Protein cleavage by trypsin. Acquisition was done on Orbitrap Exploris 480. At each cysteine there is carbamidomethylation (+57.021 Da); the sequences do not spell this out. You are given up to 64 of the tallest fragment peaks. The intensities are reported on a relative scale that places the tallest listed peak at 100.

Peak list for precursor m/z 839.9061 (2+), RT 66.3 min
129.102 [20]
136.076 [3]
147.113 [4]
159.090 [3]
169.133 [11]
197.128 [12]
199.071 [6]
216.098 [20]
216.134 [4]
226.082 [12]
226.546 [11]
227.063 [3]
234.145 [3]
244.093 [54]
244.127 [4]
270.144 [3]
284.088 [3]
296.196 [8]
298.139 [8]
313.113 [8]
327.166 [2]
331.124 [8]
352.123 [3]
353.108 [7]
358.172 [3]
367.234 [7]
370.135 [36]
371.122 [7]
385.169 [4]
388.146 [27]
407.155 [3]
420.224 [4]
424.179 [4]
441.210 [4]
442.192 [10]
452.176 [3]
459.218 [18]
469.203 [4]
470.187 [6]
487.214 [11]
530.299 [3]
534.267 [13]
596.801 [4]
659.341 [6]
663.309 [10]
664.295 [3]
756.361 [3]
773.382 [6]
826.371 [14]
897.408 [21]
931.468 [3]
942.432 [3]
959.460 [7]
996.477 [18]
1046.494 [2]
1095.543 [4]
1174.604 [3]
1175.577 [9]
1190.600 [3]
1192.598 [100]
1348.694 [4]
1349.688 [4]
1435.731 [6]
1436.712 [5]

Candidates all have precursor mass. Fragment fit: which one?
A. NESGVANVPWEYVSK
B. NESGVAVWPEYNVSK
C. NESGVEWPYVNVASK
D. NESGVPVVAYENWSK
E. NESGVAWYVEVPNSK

D, sequence NESGVPVVAYENWSK. Counting the matched b and y ions gives 10 for A, 10 for B, 10 for C, 17 for D and 10 for E.

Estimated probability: 0.99
Fragment annotation: 129.102 = y1-H2O, 136.076 = imm(Y), 147.113 = y1, 159.090 = imm(W), 169.133 = internal-VP-CO, 197.128 = internal-VP, 216.098 = a2, 216.134 = y2-H2O, 226.082 = b2-H2O, 227.063 = b2-NH3, 234.145 = y2, 244.093 = b2, 244.127 = internal-SGV, 296.196 = internal-VPV, 313.113 = b3-H2O, 331.124 = b3, 367.234 = internal-PVVA, 370.135 = b4-H2O, 371.122 = b4-NH3, 388.146 = b4, 407.155 = internal-YEN, 420.224 = y3, 459.218 = a5, 469.203 = b5-H2O, 470.187 = b5-NH3, 487.214 = b5, 530.299 = internal-PVVAY, 534.267 = y4, 596.801 = y10++, 659.341 = internal-PVVAYE, 663.309 = y5, 826.371 = y6, 897.408 = y7, 996.477 = y8, 1095.543 = y9, 1175.577 = y10-NH3, 1192.598 = y10, 1348.694 = y12, 1349.688 = y12 isotope, 1435.731 = y13